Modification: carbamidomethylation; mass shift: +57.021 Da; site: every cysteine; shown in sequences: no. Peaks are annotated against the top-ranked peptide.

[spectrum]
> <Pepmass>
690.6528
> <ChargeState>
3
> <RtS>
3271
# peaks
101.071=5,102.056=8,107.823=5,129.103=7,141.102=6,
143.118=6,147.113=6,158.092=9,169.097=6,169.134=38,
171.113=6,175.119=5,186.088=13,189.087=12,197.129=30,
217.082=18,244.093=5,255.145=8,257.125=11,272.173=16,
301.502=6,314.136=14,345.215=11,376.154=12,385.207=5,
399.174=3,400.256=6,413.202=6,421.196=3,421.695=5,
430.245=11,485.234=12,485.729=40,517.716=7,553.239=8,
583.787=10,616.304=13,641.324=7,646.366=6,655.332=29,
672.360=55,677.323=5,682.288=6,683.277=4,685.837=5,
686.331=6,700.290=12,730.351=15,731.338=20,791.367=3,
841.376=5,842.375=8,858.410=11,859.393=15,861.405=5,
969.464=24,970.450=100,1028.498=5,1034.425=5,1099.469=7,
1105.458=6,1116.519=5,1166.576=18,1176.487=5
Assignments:
- immonium Q, 101.071
- immonium E, 102.056
- a2, 158.092
- y1, 175.119
- b2, 186.088
- int(GEG), 244.093
- y2-NH3, 255.145
- b3, 257.125
- y2, 272.173
- y8-NH3 2+, 421.196
- y4, 430.245
- b6-H2O, 553.239
- y6, 616.304
- y14-NH3 2+, 677.323
- b7-H2O, 682.288
- y14 2+, 685.837
- b7, 700.290
- y7, 730.351
- y8-NH3, 841.376
- y8, 858.410
- y20-H2O 2+, 969.464
- b12, 1099.469
Rank 1: NAAADQEPASSGLQNGEGTPR
Certainty: 99%
Modified residues: none
Molecular formula: C82H132N28O35
Calculated mass: 2068.9410 Da
Precursor error: -2.1 ppm
Matched intensity: 26%
Bonds covered: 10 of 20
Organism: Gallus gallus

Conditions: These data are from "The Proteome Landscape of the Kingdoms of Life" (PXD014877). The sample: organism: Gallus gallus; fraction: high-pH fraction 7. Proteolytic enzyme: trypsin. Acquired on Q Exactive with HCD.